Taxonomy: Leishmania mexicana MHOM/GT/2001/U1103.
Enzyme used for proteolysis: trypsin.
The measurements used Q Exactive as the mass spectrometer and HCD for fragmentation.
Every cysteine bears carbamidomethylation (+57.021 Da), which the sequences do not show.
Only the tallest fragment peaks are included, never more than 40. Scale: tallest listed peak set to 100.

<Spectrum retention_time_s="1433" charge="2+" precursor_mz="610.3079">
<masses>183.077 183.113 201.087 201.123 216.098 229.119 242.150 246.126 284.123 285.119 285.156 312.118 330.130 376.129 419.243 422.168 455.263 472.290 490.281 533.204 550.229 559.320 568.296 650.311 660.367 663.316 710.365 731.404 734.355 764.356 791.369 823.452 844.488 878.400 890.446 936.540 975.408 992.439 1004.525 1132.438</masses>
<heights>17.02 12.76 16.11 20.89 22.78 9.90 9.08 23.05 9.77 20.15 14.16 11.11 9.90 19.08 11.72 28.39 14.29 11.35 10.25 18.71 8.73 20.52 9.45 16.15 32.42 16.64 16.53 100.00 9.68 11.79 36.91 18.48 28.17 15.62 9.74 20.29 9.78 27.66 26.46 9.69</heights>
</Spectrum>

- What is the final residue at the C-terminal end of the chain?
  That is arginine (R).

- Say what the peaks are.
  y7 at 731.404; y6 at 660.367; y8 at 844.488; y9 at 1004.525; b2 at 216.098; y5 at 559.320; b3 at 376.129; y4-NH3 at 455.263; y4 at 472.290

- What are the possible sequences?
  * TNCIATSPTVR, probability 0.99
Looks chimeric with: VENNNCAMLR (2+), giving b2 at 229.119; y3 at 419.243; y4 at 490.281; y5 at 650.311; y6 at 764.356; y7 at 878.400; y8 at 992.439